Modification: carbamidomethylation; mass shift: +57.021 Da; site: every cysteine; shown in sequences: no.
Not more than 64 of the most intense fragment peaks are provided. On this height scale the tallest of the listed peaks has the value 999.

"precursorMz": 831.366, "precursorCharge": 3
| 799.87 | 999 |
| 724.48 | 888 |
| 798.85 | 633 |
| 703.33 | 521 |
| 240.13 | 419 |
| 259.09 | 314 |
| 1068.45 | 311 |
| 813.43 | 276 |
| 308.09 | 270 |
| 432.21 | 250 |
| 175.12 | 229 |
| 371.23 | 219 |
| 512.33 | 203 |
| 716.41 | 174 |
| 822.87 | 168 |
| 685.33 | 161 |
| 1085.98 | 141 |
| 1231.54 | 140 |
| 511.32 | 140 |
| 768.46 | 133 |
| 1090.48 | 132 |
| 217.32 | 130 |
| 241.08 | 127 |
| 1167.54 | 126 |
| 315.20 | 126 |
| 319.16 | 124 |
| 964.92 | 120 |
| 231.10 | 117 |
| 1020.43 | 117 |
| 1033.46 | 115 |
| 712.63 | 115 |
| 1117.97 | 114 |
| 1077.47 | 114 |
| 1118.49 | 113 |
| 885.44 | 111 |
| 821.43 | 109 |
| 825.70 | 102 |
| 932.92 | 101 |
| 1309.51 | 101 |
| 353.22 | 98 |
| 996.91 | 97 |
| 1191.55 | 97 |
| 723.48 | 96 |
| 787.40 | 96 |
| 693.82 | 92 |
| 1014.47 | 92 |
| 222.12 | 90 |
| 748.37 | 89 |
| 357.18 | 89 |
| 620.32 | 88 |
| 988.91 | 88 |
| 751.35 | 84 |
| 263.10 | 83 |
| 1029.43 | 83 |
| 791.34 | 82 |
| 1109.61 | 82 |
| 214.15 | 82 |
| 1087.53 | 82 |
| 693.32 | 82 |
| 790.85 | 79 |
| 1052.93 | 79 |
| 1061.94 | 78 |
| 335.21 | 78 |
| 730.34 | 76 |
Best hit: EKLETEM[Oxidation]DDAYHEHQANM[Oxidation]LR
Certainty: almost certain
Runners-up: none close
Modified residues: oxidation on M7 and oxidation on M18
Formula: C102H158N30O39S2
Monoisotopic mass: 2491.0744 Da
Matched intensity: 24%
Bond coverage: 10 of 19
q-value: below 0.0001
Protein's organism: Danio rerio
Peak labels: 175.12 is y1 | 620.32 is y5 | 748.37 is y6 | 885.44 is y7 | 1014.47 is y8 | 693.32 is y11++ | 996.91 is y16++ | 1117.97 is y18++ | 371.23 is b3 | 1029.43 is b17++ | 821.43 is y7-CH4SO | 1087.53 is y9-CH4SO | 964.92 is y16-CH4SO++ | 1052.93 is y17-NH3++ | 1085.98 is y18-CH4SO++ | 240.13 is b2-H2O | 353.22 is b3-H2O | 357.18 is b6-NH3++ | 1020.43 is b17-H2O++ | 825.70 is precursor-NH3+++ | 693.82 is y11++ isotope

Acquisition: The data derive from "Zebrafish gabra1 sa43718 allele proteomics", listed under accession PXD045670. Source species: Danio rerio. Experimental condition: material: whole brain homogenate. Enzyme: trypsin. Which instrument? Q Exactive.